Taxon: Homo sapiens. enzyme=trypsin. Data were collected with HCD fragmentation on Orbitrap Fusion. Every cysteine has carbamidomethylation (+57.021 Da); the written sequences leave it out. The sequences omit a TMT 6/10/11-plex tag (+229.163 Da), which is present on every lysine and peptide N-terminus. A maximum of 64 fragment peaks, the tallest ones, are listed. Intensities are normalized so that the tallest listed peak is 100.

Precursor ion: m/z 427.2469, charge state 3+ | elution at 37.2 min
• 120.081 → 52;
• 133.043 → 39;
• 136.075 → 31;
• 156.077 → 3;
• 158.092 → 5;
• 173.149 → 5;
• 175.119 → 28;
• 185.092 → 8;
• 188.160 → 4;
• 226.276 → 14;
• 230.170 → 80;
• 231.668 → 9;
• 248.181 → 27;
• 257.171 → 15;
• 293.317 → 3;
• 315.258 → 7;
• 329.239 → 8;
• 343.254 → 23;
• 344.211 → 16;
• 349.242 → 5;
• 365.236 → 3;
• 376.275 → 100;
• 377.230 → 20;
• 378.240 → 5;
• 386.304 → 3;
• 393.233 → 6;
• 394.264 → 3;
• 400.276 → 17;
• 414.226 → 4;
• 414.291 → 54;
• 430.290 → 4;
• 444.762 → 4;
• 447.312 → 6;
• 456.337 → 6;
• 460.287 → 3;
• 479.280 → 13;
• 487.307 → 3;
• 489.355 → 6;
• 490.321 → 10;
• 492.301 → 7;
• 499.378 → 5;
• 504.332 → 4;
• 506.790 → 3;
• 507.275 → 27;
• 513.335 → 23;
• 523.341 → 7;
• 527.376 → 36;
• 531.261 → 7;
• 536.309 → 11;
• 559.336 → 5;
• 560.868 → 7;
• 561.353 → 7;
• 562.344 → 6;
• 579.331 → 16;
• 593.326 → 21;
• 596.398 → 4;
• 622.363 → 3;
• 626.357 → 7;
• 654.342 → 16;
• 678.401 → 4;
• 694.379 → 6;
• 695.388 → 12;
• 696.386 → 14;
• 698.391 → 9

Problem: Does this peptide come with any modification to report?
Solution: None.

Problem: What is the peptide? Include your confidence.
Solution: LALCGCK
Probability correct: 0.98

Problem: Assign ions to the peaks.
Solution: Imm-C(cam) (133.04) | cleaved tag (230.17) | a1 (315.26) | b1 (343.25) | y1 (376.28) | b2 (414.29) | a3 (499.38) | b3 (527.38) | y2 (536.31) | y3 (593.33)